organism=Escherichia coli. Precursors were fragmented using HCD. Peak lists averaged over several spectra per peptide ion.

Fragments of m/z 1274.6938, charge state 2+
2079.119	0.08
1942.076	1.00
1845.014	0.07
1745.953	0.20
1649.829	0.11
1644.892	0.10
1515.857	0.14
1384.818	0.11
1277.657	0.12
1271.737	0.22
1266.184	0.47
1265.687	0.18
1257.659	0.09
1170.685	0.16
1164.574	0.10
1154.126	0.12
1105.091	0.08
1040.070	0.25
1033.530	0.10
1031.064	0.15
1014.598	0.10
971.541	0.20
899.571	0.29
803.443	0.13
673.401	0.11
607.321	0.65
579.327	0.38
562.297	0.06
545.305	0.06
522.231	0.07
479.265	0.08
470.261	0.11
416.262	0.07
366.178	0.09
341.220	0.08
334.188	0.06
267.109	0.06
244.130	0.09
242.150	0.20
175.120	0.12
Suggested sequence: IQVEHPVTEMITGVDLIKEQLR, secure, 99%
Mods: none | Elemental formula: C112H190N30O35S | Source protein: Biotin carboxylase (accC, P24182)
What each peak is:
y1+: 175.12
b2+: 242.15
internal-EH: 267.11
internal-HPV: 334.19
b3+: 341.22
internal-VEH: 366.18
y3+: 416.26
b4+: 470.26
y4+: 545.31
a5+: 579.33
b5+: 607.32
y5+: 673.40
b7+: 803.44
y7+: 899.57
y17++: 971.54
y8+: 1014.60
y18-H2O++: 1031.06
b9+: 1033.53
y18++: 1040.07
y20++: 1154.13
b10+: 1164.57
y10+: 1170.69
precursor-H2O++: 1265.69
precursor-NH3++: 1266.18
y11+: 1271.74
b11+: 1277.66
y12+: 1384.82
y13+: 1515.86
y14+: 1644.89
b15+: 1649.83
y15+: 1745.95
y16+: 1845.01
y17+: 1942.08
y18+: 2079.12